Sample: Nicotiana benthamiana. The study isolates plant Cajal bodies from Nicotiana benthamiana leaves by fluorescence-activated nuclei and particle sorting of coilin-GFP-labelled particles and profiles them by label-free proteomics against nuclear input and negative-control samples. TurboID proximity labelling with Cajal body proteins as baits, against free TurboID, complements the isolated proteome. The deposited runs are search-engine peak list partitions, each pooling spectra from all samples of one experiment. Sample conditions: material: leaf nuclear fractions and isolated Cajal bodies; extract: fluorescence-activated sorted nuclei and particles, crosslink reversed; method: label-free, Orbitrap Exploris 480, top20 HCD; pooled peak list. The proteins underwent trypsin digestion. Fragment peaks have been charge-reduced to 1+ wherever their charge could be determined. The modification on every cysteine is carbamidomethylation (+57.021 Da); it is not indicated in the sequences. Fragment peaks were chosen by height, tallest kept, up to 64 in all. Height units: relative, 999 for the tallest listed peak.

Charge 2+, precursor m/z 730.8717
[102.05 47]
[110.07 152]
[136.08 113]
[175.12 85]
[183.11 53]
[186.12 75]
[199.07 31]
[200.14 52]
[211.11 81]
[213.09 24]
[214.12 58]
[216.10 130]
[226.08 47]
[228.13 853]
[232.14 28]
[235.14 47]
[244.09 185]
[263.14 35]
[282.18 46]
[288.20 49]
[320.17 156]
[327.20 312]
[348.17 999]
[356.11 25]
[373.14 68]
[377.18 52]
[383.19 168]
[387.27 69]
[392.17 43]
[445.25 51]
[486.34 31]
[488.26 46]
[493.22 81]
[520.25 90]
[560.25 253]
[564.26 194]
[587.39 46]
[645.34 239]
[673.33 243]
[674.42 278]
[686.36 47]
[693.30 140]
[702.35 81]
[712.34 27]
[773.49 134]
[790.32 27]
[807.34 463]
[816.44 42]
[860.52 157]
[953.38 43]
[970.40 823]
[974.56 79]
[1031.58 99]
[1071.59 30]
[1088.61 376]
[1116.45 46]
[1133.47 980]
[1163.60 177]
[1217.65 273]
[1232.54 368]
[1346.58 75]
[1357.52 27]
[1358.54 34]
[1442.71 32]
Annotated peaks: y11 = 1088.61, y6 = 674.42, y12 = 1217.65, b2 = 244.09, y8 = 860.52, y7 = 773.49, a2 = 216.10, y10 = 1031.58, y1 = 175.12, y9 = 974.56, y3 = 387.27, b3 = 373.14, y2 = 288.20, E immonium = 102.05, b2-18 = 226.08, y5 = 587.39, y4 = 486.34, y11-17 = 1071.59, b3-17 = 356.11
Leading candidate: NEEGGNSVSTVVLR - firm
Mods: none
Theoretical neutral mass: 1459.7267 Da
Precursor mass error: +1.5 ppm
Matched intensity: 22%
Bond coverage: 12 of 13
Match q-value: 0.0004
Residues the ladder does not order: N1-E2